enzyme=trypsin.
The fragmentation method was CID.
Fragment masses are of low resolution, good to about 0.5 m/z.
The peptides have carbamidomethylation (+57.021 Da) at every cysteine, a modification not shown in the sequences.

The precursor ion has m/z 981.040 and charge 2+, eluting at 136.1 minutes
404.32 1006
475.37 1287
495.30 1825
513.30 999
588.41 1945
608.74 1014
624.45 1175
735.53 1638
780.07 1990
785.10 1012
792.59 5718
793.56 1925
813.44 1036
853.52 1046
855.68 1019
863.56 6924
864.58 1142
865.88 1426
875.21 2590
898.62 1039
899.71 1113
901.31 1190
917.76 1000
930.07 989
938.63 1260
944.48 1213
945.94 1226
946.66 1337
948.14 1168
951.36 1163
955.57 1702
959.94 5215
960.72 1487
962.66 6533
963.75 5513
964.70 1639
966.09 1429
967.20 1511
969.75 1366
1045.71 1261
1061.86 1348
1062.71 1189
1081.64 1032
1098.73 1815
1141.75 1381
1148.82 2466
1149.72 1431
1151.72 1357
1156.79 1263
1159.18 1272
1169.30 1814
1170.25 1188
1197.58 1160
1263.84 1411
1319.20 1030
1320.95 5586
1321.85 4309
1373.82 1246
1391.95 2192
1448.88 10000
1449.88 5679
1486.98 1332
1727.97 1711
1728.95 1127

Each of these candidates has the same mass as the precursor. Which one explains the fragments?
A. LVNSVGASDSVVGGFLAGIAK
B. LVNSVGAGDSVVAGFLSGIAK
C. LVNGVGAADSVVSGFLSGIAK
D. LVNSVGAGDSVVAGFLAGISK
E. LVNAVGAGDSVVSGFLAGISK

Option: D; peptide: LVNSVGAGDSVVAGFLAGISK.

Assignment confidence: confident
Annotated peaks: 404.32 y4, 475.37 y5, 495.30 b5-18, 513.30 b5, 588.41 y6, 624.45 b7-17, 735.53 y7, 792.59 y8, 793.56 y8 iso1, 813.44 b9, 863.56 y9, 864.58 y9 iso1, 875.21 y19(2+), 962.66 y10, 1061.86 y11, 1081.64 b12-17, 1098.73 b12, 1148.82 y12, 1149.72 y12 iso1, 1151.72 b13-18, 1263.84 y13, 1320.95 y14, 1321.85 y14 iso1, 1373.82 b15, 1391.95 y15, 1448.88 y16, 1449.88 y16 iso1, 1486.98 b16, 1727.97 b19, 1728.95 b19 iso1